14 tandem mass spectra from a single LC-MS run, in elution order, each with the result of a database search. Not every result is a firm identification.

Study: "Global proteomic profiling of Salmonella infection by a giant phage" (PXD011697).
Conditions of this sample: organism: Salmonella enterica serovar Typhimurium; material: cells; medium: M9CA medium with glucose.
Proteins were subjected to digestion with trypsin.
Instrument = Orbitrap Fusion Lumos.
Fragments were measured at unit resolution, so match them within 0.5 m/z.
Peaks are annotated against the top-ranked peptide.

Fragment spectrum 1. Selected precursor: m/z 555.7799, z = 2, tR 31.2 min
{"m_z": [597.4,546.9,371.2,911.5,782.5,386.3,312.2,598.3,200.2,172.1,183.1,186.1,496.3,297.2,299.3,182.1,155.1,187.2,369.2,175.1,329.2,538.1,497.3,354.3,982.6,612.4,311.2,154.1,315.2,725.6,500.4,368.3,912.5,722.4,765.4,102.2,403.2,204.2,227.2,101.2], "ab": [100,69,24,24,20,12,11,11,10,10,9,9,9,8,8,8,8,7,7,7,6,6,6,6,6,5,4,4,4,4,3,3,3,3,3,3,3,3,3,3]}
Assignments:
* 101.2 = a1
* 172.1 = a2
* 175.1 = y1
* 182.1 = b2-H2O
* 183.1 = b2-NH3
* 200.2 = b2
* 299.3 = y5²⁺
* 311.2 = b3-H2O
* 312.2 = b3-NH3
* 329.2 = b3
* 368.3 = b4-H2O
* 369.2 = b4-NH3
* 371.2 = y3
* 386.3 = b4
* 496.3 = b5-H2O
* 500.4 = y4
* 546.9 = p-H2O²⁺
* 597.4 = y5
* 598.3 = y5 13C
* 722.4 = b7-H2O
* 725.6 = y6
* 765.4 = y7-NH3
* 782.5 = y7
* 911.5 = y8
* 912.5 = y8 13C
* 982.6 = y9
Assignment: QAEGQPEPVR - confident, 99%
Calculated monoisotopic mass: 1109.5465 Da

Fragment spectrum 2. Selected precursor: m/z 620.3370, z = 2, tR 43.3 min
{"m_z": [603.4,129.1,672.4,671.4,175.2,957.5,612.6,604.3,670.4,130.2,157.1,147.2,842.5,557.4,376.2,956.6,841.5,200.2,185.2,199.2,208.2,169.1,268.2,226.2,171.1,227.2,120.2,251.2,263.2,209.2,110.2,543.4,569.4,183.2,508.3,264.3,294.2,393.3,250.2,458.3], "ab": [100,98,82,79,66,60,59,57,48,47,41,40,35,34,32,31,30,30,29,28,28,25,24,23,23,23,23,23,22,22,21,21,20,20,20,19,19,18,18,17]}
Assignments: -
Assignment: unidentified

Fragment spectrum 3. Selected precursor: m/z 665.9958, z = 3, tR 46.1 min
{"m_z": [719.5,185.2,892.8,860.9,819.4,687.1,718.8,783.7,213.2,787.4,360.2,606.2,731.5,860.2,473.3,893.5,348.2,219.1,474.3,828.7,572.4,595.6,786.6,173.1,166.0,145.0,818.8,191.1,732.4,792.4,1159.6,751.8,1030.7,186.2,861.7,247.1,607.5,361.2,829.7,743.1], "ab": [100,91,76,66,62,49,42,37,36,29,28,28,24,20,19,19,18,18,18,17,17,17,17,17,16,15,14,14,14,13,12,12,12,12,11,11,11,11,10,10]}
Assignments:
* 185.2 = a2
* 213.2 = b2
* 360.2 = b3
* 595.6 = y15³⁺
* 606.2 = y10²⁺
* 718.8 = y12²⁺
* 731.5 = y6
* 732.4 = y6 13C
* 783.7 = y13²⁺
* 786.6 = b7
* 818.8 = y14²⁺
* 892.8 = y15²⁺
Assignment: LVM(ox)AEPEAHRDPLAM(ox)QR - probable, 90%
Calculated monoisotopic mass: 1994.9666 Da

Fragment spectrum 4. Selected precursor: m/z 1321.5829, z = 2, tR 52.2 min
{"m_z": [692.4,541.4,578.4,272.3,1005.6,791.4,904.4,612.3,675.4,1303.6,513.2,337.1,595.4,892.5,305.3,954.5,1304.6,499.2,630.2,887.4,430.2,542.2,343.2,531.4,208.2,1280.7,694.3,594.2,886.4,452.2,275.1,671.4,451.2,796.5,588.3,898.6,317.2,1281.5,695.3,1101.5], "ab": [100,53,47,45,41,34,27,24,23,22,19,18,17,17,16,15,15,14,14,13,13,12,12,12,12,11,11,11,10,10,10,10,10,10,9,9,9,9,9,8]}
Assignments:
* 208.2 = b2-H2O
* 272.3 = y2
* 337.1 = b3-NH3
* 343.2 = y3
* 451.2 = b4-H2O
* 452.2 = b4-NH3
* 541.4 = y5
* 542.2 = y5 13C
* 694.3 = b6-H2O
* 796.5 = b7-NH3
* 954.5 = y9
Assignment: QPQDKDTM(ox)FAFSM(ox)EGNNQPTAPR - possible, 60%

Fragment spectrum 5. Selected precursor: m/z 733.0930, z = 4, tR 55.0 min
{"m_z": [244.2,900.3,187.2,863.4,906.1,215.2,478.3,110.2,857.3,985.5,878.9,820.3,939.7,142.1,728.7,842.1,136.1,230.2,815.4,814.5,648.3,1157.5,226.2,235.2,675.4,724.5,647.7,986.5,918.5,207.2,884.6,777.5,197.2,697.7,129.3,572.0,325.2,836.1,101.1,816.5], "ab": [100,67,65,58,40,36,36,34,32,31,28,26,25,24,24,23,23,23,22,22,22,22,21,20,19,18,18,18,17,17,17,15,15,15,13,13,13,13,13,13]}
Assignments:
* 110.2 = imm. H
* 136.1 = imm. Y
* 187.2 = a2
* 197.2 = b2-H2O
* 215.2 = b2
* 226.2 = y2-H2O
* 244.2 = y2
* 478.3 = y4
* 647.7 = y12²⁺
* 815.4 = y7
* 816.5 = y7 13C
* 863.4 = b7
* 906.1 = y23³⁺
* 939.7 = y24³⁺
* 985.5 = y9
* 986.5 = y9 13C
Assignment: LTEEQM(ox)DNFRQEVHGNGLSSYPHPK - probable, 90%
Calculated monoisotopic mass: 2928.3461 Da

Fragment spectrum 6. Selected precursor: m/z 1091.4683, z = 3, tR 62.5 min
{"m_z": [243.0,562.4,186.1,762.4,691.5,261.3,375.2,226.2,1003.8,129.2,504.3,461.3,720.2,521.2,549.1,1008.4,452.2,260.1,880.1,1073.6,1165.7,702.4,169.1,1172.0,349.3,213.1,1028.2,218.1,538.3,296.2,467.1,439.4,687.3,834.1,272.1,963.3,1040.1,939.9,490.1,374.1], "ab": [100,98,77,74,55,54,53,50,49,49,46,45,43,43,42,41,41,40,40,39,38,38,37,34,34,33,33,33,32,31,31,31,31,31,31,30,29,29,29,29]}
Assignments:
* 129.2 = y1-H2O
* 186.1 = b2
* 243.0 = b3
* 261.3 = y2
* 374.1 = y3
* 461.3 = y4
* 562.4 = y5
* 691.5 = y6
* 762.4 = y7
* 963.3 = b19²⁺
* 1003.8 = y9
* 1040.1 = y18²⁺
Assignment: GQGC(cam)YATGAGTGIGC(cam)YM(ox)M(ox)GNDDLKAETSINK - probable, 90%
Calculated monoisotopic mass: 3271.3890 Da

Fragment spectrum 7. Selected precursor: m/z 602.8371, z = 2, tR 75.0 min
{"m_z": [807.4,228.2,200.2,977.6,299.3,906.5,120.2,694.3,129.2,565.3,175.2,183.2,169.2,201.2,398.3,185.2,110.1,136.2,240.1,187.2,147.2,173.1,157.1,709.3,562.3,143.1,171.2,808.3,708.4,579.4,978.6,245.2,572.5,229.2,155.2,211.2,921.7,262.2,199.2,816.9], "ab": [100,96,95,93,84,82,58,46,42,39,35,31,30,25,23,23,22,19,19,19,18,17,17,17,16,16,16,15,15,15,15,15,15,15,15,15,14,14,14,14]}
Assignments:
* 120.2 = imm. F
* 157.1 = y1-H2O
* 175.2 = y1
* 200.2 = a2
* 211.2 = b2-NH3
* 228.2 = b2
* 245.2 = y2-NH3
* 262.2 = y2
* 299.3 = b3
* 398.3 = b4
* 565.3 = y5
* 694.3 = y6
* 807.4 = y7
* 808.3 = y7 13C
* 906.5 = y8
* 977.6 = y9
* 978.6 = y9 13C
Assignment: NLAVIEGFVSR - likely, 65%; alternatively NLAVVEGFISR - unlikely, 25%
More than one sequence is compatible with the scan.

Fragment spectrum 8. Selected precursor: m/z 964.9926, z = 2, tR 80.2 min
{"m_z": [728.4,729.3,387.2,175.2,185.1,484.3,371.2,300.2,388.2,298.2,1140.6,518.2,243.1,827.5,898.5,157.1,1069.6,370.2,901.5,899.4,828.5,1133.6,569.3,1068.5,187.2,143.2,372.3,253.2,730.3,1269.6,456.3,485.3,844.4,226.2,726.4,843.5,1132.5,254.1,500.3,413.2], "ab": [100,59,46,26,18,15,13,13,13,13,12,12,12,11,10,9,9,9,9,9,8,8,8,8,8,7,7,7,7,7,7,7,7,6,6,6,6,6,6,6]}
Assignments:
* 157.1 = a2 or y1-H2O
* 175.2 = y1
* 185.1 = b2
* 298.2 = b3
* 370.2 = y3-NH3
* 387.2 = y3
* 388.2 = y3 13C
* 456.3 = a5
* 484.3 = b5
* 500.3 = y4-H2O
* 518.2 = y4
* 569.3 = a6
* 726.4 = b7
* 728.4 = y6
* 729.3 = y6 13C
* 827.5 = y7
* 828.5 = y7 13C
* 898.5 = y8
* 1132.5 = y10
Assignment: ALIEGIEASM(ox)AVPLMPDR - confident, 99%
Calculated monoisotopic mass: 1927.9747 Da

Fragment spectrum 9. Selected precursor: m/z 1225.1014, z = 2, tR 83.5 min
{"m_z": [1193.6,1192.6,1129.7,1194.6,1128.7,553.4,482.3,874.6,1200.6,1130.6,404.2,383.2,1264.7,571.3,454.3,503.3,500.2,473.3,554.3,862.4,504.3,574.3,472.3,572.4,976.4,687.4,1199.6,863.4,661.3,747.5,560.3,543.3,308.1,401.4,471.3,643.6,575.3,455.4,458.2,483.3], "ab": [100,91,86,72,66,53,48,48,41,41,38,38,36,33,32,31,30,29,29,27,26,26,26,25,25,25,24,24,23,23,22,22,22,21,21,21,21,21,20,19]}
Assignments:
* 383.2 = b4-H2O
* 401.4 = b4
* 472.3 = a5
* 482.3 = b5-H2O
* 483.3 = b5-H2O 13C
* 500.2 = b5
* 543.3 = a6
* 553.4 = b6-H2O
* 571.3 = b6
* 1192.6 = y10
Assignment: ELTGVAGC(cam)DVAIAPPEM(ox)YIDLAK - possible, 60%

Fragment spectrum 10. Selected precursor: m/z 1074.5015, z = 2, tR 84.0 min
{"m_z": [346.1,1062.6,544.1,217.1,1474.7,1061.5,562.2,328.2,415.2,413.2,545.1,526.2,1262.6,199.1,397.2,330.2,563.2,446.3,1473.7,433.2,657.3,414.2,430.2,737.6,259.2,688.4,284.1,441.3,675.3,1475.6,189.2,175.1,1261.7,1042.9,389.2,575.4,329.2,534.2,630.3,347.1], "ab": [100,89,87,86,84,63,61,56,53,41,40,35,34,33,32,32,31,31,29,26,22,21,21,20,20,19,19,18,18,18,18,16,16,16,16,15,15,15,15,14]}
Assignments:
* 175.1 = y1
* 189.2 = a2
* 199.1 = b2-H2O
* 217.1 = b2
* 259.2 = y2-NH3
* 328.2 = b3-H2O
* 346.1 = b3
* 389.2 = y3
* 415.2 = b4-H2O
* 433.2 = b4
* 446.3 = y4
* 534.2 = a5
* 544.1 = b5-H2O
* 545.1 = b5-H2O 13C
* 562.2 = b5
* 575.4 = y5
* 657.3 = b6-H2O
* 675.3 = b6
* 688.4 = y6
* 737.6 = y13²⁺
* 1061.5 = y9
* 1261.7 = y11
* 1473.7 = y13
Assignment: SEESEIPDAEPFELEGLTR - confident, 99%
Calculated monoisotopic mass: 2146.9906 Da

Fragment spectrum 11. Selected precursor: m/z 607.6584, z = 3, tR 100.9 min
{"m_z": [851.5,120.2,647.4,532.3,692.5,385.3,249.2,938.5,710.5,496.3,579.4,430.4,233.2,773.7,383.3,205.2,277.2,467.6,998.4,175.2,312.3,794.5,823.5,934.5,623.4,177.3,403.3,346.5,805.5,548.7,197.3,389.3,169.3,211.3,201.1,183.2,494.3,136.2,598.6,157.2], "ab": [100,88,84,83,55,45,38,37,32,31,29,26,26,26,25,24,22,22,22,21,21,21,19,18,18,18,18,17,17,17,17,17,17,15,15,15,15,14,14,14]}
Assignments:
* 120.2 = imm. F
* 157.2 = y1-H2O
* 175.2 = y1
* 183.2 = a2
* 211.3 = b2
* 385.3 = y3
* 403.3 = b8-H2O²⁺
* 496.3 = b5
* 532.3 = y4
* 647.4 = y5
* 692.5 = b7-H2O
* 710.5 = b7
* 794.5 = y6
* 805.5 = b8-H2O
* 823.5 = b8
* 851.5 = y7
* 998.4 = y8
Assignment: LPVDALTLM(ox)GFDFPLR - confident, 99%
Calculated monoisotopic mass: 1819.9542 Da

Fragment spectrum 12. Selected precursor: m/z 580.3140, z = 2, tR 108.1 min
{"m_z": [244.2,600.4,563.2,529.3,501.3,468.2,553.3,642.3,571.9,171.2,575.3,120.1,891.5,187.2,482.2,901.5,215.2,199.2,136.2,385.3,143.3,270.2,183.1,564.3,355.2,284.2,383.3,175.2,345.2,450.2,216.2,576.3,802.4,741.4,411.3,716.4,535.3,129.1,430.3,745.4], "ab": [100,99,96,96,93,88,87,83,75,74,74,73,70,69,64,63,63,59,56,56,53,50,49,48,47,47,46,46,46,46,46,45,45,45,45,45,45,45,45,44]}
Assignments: -
Assignment: no confident match

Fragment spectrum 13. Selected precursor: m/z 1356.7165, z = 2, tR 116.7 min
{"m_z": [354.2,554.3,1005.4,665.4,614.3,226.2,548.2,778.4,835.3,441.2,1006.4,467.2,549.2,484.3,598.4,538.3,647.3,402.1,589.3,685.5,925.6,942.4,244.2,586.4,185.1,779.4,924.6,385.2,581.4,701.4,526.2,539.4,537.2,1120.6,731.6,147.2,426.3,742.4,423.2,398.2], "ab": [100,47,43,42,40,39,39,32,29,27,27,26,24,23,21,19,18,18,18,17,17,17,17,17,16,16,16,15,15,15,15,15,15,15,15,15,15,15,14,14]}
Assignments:
* 398.2 = a4
* 426.3 = b4
* 526.2 = a5
* 537.2 = b5-NH3
* 548.2 = y6
* 554.3 = b5
* 647.3 = y7
* 665.4 = b6-NH3
* 778.4 = b7-NH3
* 779.4 = b7-NH3 13C
* 835.3 = y9
* 942.4 = b8
* 1005.4 = y11
* 1006.4 = y11 13C
Assignment: QISPQQLFPGAQAIIDGLTSVGGDTAK - probable, 90%
Calculated monoisotopic mass: 2711.4130 Da

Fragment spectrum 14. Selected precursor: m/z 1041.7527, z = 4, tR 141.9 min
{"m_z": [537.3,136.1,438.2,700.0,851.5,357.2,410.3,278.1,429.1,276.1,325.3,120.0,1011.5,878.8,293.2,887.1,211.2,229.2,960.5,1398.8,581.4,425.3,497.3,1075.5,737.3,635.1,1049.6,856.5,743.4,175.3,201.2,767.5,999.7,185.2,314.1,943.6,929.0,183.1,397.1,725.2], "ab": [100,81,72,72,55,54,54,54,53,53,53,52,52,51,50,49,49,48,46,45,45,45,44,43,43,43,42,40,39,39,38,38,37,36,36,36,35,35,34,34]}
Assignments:
* 120.0 = imm. F
* 136.1 = imm. Y
* 175.3 = y1
* 276.1 = y2
* 278.1 = b2
* 397.1 = a3
* 425.3 = b3
* 737.3 = b6
* 851.5 = b7
* 960.5 = y7
* 999.7 = b17²⁺
* 1075.5 = y8
* 1398.8 = y11
Assignment: NYFAQLNGQDVNDLYELVLAEVEQPLLDM(ox)VM(ox)QYTR - probable, 90%
Calculated monoisotopic mass: 4162.9867 Da